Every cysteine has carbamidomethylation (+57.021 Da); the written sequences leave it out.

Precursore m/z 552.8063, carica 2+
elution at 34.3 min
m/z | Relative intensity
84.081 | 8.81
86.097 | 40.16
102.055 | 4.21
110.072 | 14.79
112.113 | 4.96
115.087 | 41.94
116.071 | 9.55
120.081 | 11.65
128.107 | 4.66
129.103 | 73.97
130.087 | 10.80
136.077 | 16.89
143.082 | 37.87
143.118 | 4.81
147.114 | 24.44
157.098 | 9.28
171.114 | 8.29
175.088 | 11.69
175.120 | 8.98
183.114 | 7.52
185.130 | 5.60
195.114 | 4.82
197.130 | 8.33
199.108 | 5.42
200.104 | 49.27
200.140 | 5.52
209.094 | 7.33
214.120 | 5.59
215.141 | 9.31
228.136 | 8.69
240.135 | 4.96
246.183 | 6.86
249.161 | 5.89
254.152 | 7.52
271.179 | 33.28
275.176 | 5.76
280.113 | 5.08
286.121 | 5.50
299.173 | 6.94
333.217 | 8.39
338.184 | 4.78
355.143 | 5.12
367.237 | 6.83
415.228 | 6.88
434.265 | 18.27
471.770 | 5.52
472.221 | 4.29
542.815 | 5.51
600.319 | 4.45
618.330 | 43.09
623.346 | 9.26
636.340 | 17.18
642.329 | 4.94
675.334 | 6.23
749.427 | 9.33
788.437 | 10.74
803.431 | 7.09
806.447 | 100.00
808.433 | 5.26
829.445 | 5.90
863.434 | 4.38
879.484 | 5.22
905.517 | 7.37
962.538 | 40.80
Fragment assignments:
147.114  y1
246.183  y2
333.217  y3
434.265  y4
636.340  y5
749.427  y6
806.447  y7
905.517  y8
962.538  y9
143.082  b2
200.104  b3
299.173  b4
129.103  y1-H2O
130.087  y1-NH3
618.330  y5-H2O
788.437  y7-H2O
338.184  b5-H2O
115.087  a2
271.179  a4
143.118  internal GL-CO
157.098  internal GV
171.114  internal GL
214.120  internal GVG
228.136  internal AGV
84.081  imm(K-NH3)
86.097  imm(L/I)
Peptide: AAGVGLW(+15.99)TSVK
Confidence: very likely
Other candidates: none found
PTMs: oxidation on W7; Molecular formula: C50H81N13O15; Precursor mass error: +0.5 ppm; Explained intensity: 71%; Cleavages seen: 9 of 10; Residues the ladder does not order: none

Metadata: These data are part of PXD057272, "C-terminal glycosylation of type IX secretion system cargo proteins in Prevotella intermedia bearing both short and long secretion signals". Sample: Prevotella intermedia ATCC 25611 = DSM 20706. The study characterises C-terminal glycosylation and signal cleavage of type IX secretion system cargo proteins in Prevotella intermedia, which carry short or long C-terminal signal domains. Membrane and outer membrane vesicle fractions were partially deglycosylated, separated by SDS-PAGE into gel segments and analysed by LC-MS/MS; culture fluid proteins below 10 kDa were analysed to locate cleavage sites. Experimental condition: strain: ATCC 25611; medium: brain-heart infusion and tryptic soy broth with hemin, vitamin K and cysteine; time: 24 h growth. The proteins had been digested by trypsin. Acquisition was done on Orbitrap Fusion Lumos.